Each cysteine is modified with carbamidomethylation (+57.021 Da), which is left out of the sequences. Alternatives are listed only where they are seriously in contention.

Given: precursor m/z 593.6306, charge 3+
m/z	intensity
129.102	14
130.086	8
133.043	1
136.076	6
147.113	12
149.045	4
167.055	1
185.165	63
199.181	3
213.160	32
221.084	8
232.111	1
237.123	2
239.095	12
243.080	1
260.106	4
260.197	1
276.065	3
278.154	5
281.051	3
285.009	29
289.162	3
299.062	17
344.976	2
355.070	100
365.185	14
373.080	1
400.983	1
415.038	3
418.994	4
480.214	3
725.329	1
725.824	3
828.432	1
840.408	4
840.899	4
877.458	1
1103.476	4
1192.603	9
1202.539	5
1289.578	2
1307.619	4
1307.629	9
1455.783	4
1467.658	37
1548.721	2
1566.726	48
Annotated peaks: y(1) (147.113); y(2) (278.154); y(3) (365.185); y(4) (480.214); y(8) (877.458); y(11) (1192.603); y(12) (1307.629); y(13) (1467.658); y(14) (1566.726); y(15)(2+) (840.408); b(2) (213.160); y(1)-H2O (129.102); y(1)-NH3 (130.086); y(13)-H2O(2+) (725.329); y(13)-NH3(2+) (725.824); y(14)-H2O (1548.721); a(2) (185.165); VC-CO internal (232.111); VC internal (260.106); CD internal (276.065); imm. C(cam) (133.043)
Potential peptides:
1. VLVCDSIDRAGIDSMK (confidence 99%)
Elemental formula: C73H127N21O26S2 | Mass error: -0.2 ppm | Bond coverage: 10 of 15 | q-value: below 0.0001 | Neutral mass: 1777.870 Da | Residues whose order the peaks leave open: S6-D8, R9-I12

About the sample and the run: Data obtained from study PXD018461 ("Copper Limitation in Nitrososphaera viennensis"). Sample source (organism): Nitrososphaera viennensis EN76. The digestion used trypsin. Data acquired on Q Exactive Plus. Where isotope peaks gave a fragment's charge, it was converted to its singly charged m/z.